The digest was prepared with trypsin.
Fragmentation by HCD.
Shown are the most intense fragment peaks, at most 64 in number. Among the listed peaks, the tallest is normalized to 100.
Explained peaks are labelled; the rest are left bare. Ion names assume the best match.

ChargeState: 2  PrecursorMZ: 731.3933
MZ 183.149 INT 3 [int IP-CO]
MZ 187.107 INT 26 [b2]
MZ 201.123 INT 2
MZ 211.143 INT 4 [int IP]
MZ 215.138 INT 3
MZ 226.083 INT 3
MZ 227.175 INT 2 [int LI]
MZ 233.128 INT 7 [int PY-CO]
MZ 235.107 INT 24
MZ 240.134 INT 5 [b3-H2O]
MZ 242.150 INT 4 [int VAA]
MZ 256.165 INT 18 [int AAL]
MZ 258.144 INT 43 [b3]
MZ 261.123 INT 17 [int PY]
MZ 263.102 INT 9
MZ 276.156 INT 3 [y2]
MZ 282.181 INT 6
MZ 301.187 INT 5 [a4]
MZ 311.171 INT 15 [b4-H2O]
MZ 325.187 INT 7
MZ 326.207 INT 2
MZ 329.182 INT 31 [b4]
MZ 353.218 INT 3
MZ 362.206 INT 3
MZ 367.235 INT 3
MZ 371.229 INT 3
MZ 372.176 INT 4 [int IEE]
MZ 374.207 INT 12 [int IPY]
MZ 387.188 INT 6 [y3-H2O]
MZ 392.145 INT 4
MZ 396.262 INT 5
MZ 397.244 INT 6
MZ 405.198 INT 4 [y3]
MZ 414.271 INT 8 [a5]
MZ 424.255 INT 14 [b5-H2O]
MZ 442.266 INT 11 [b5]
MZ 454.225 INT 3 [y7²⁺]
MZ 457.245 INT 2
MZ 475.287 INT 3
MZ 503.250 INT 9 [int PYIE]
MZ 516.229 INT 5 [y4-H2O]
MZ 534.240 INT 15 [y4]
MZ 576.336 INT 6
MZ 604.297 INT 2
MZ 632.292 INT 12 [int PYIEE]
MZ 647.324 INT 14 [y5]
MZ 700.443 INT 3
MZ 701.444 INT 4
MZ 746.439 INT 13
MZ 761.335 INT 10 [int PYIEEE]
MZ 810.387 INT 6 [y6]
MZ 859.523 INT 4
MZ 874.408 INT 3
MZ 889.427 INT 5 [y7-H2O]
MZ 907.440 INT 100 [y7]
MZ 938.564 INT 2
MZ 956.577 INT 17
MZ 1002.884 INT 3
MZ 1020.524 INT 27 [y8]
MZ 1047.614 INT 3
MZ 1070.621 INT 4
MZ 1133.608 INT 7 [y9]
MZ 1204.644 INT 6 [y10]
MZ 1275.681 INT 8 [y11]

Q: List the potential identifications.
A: SVAALIPYIEEEK [99%]
Likely interfering peptide: DFENPLGLTINTK/2 at m/z 731.39, with b2 263.102, y3 362.206, b3 392.145, y4 475.287, y5 576.336, y7 746.439, y8 859.523, y9 956.577, y10 1070.621